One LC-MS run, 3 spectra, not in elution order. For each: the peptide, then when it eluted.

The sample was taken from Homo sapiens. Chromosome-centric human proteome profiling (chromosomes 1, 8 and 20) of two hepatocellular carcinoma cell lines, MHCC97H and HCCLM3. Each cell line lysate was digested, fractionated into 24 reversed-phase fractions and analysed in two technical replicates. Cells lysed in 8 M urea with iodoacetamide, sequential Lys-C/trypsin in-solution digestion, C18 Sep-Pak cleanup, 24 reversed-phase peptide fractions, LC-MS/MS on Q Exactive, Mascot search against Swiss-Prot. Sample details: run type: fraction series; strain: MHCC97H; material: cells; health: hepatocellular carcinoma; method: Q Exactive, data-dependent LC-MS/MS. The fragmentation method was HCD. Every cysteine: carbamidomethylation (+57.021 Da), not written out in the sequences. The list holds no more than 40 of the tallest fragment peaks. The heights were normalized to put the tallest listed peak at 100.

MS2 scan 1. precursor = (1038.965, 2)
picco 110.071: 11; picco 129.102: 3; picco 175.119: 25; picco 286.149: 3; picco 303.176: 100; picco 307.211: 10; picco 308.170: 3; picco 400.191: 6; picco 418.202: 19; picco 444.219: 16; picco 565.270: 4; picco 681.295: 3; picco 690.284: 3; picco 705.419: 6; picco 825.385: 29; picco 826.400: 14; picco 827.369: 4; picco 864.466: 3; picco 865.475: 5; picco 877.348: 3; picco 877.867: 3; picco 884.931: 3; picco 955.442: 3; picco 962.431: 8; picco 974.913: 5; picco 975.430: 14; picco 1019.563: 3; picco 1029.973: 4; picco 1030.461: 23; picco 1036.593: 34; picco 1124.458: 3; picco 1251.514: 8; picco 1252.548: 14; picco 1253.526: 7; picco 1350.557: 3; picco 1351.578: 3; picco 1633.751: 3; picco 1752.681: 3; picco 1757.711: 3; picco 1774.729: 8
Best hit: KPVCNQVECHPYFN[Deamidated]QR [fairly high]
Fragment annotation:
mz,ion
175.119,y_1
303.176,y_2
418.202,y_3
565.270,y_4
825.385,y_6
1251.514,y_9
974.913,y_15^2
1252.548,b_10
286.149,y_2-NH3
400.191,y_3-H2O
307.211,b_3-H2O
1030.461,precursor-NH3^2
110.071,imm(H)
Retention time: 24.3 min

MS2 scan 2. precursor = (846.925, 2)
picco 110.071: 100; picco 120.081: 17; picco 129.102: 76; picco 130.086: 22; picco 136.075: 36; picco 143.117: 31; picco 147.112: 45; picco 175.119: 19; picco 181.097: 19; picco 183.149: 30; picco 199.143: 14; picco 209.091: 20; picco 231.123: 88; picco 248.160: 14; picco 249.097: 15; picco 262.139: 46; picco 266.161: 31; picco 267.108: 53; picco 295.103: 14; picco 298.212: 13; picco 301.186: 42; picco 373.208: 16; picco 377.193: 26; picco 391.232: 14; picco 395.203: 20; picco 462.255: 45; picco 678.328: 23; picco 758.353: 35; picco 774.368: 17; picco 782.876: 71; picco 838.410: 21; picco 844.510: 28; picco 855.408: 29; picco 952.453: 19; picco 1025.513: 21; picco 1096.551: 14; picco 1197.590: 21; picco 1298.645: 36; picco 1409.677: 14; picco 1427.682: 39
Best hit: KHETTASFLTDSLDK [high]
Fragment annotation:
mz,ion
147.112,y_1
262.139,y_2
462.255,y_4
678.328,y_6
1025.513,y_9
1096.551,y_10
1197.590,y_11
1298.645,y_12
1427.682,y_13
782.876,y_14^2
266.161,b_2
395.203,b_3
129.102,y_1-H2O
130.086,y_1-NH3
1409.677,y_13-H2O
774.368,y_14-NH3^2
377.193,b_3-H2O
838.410,precursor-NH3^2
249.097,int HE-H2O
267.108,int HE
110.071,imm(H)
120.081,imm(F)
Retention time: 32.0 min

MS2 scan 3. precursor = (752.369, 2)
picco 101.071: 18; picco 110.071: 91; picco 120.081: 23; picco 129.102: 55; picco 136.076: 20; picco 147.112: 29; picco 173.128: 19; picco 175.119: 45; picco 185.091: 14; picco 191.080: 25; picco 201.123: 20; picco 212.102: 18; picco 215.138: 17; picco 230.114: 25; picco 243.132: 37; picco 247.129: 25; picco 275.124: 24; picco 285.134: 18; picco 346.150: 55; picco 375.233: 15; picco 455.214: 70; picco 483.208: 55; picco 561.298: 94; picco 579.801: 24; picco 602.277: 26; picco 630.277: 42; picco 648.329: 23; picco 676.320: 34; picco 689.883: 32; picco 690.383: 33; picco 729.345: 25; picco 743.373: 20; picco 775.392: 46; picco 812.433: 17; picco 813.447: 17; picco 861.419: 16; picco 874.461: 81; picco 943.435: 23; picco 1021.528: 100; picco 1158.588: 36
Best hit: [Gln->pyro-Glu]-QPHHFVVDGELSR [high]
Fragment annotation:
mz,ion
175.119,y_1
375.233,y_3
561.298,y_5
676.320,y_6
775.392,y_7
874.461,y_8
1021.528,y_9
1158.588,y_10
579.801,y_10^2
648.329,y_11^2
346.150,b_3
483.208,b_4
630.277,b_5
729.345,b_6
943.435,b_8
191.080,b_2-H2O
455.214,a_4
173.128,int LS-CO
201.123,int LS
215.138,int EL-CO
243.132,int EL
247.129,int HH-CO
275.124,int HH
285.134,int HF
101.071,imm(Q)
110.071,imm(H)
120.081,imm(F)
Retention time: 29.9 min